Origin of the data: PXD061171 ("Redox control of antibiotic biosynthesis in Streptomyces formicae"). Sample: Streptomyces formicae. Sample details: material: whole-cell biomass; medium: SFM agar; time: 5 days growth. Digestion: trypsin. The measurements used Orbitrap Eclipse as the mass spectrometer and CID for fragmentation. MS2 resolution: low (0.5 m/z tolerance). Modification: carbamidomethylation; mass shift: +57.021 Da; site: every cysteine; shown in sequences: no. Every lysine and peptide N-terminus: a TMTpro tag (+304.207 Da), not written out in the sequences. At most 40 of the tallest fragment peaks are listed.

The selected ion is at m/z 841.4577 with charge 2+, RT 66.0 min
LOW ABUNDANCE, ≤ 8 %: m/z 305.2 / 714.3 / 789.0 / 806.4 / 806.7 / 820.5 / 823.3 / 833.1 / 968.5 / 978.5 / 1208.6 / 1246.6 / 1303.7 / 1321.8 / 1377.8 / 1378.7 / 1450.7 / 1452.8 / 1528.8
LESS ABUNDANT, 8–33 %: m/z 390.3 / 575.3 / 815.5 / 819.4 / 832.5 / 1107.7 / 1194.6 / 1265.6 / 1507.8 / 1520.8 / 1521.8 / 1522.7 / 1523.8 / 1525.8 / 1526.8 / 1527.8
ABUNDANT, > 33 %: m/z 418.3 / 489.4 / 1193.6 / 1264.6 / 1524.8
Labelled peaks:
m/z 575.3: y5
m/z 968.5: y8 +TYE
m/z 1193.6: y10 +PQ
m/z 1264.6: y11 +A
m/z 418.3: b1 +L
m/z 489.4: b2 +A
m/z 815.5: b5 +PQT
m/z 978.5: b6 +Y
m/z 1107.7: b7 +E
m/z 1208.6: b8 +T
m/z 1321.8: b9 +L
m/z 1507.8: b11 +GE
m/z 1246.6: y11-H2O
m/z 1303.7: b9-H2O
m/z 390.3: a1
m/z 832.5: prec-H2O++
m/z 1194.6: y10 M+1
m/z 1265.6: y11 M+1
Candidate peptides:
#1 LAPQTYETLGER (confidence 99%)
PTMs: only the fixed ones | Chemical formula: C68[13C]7H121N17[15N]2O24 | Precursor mass error: +0.1 ppm | From protein: Putative cellulose-binding protein (KY5_3317c, A0A291QA34) | Stretches of unproven order: P3-Q4, G10-E11